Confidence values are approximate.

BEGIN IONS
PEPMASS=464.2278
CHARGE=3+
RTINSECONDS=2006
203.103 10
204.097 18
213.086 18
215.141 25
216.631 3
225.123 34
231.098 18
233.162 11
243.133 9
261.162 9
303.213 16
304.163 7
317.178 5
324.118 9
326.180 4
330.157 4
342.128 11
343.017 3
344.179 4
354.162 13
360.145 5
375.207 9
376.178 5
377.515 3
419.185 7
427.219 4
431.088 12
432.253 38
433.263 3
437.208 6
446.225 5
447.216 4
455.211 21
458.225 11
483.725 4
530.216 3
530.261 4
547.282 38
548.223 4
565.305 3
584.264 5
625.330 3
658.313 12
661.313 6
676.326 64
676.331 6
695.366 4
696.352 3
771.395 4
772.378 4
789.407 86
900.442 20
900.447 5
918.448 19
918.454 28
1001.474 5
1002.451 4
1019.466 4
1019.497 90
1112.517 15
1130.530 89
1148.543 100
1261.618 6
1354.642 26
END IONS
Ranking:
* ELETELEDERK (99%)
Chemical formula: C57H95N15O25
Theoretical neutral mass: 1389.6624 Da
Precursor error: -0.6 ppm
Share of listed intensity explained: 75%
Observed mass: 1389.662 Da
Order not shown by the fragments: R10-K11
Identified fragments: y9 at 1148.543; y8 at 1019.497; y9-18 at 1130.530; y6 at 789.407; y5 at 676.326; y4 at 547.282; y3 at 432.253; b2-18 at 225.123; y7 at 918.454; a2 at 215.141; b4-18 at 455.211; y7-18 at 900.442; internal ET at 231.098; internal ET-18 at 213.086; y2 at 303.213; b3-18 at 354.162; y5-18 at 658.313; p-18^3+ at 458.225; internal ET-28 at 203.103; b2 at 243.133; y10 at 1261.618; y6-18 at 771.395; a3 at 344.179; y6-17 at 772.378; y4-17 at 530.261; y5-17^2+ at 330.157; internal EDER at 530.216; y3^2+ at 216.631

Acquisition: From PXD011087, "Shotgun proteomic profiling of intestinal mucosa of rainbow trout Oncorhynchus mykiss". The biological source of the sample is Oncorhynchus mykiss. Posterior intestinal mucosa scraped, pooled from 3 fish, lysed in urea/thiourea/CHAPS buffer, FASP digestion with trypsin/Lys-C, iRT peptides spiked; microflow C18 LC on TripleTOF 5600+, information-dependent acquisition (Top-40) for library, SWATH for quantification. Experimental condition: material: posterior intestinal mucosa; treatment: mock exposure (sterile tryptic soya broth); time: 3 days post exposure; extract: FASP tryptic digest. Protein digestion was performed with trypsin. Spectrometer: TripleTOF 5600.